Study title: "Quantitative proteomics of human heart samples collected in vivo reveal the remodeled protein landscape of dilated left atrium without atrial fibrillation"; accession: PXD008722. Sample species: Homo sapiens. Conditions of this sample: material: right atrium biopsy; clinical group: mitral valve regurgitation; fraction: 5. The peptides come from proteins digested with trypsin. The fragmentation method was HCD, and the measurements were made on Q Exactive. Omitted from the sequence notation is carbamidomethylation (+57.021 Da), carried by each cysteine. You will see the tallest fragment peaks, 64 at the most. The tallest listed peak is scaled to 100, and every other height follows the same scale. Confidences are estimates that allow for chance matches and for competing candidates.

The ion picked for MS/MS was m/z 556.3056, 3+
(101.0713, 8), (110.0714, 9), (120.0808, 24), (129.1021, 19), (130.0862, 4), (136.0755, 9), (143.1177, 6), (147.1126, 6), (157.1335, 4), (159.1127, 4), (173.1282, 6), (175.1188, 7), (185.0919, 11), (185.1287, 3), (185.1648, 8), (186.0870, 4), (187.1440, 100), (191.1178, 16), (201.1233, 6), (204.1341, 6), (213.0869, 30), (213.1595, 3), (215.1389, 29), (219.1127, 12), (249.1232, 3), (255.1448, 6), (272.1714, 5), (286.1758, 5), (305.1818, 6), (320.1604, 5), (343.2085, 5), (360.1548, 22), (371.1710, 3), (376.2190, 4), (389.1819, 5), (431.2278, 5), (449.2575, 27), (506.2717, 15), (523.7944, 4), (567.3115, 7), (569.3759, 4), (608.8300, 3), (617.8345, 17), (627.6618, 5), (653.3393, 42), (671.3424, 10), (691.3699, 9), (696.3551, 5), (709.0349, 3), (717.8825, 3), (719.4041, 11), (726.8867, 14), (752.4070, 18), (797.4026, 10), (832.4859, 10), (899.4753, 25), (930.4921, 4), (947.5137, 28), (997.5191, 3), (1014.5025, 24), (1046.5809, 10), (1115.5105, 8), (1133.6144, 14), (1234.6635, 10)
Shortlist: {"TLAFTSVDLTNKATGK": "almost certain, 99%"}
Formula: C73H123N19O25
Bonds covered: 12 of 15
Taxon: Homo sapiens
Order not fixed by the main ion series: T1-L2, T10-K12
Annotation: immonium F 120.0808, y1-H2O 129.1021, y1-NH3 130.0862, y1 147.1126, internal LA-CO 157.1335, internal LA 185.1287, a2 187.1440, internal AF-CO 191.1178, y2 204.1341, b2 215.1389, internal AF 219.1127, internal FT 249.1232, b3 286.1758, y3 305.1818, internal AFT 320.1604, y4 376.2190, y10²⁺ 523.7944, y11²⁺ 567.3115, y12-H2O²⁺ 608.8300, y12²⁺ 617.8345, y13²⁺ 691.3699, y14-H2O²⁺ 717.8825, y7 719.4041, y14²⁺ 726.8867, y8 832.4859, b9-H2O 930.4921, y9 947.5137, y10 1046.5809, y11 1133.6144, y12 1234.6635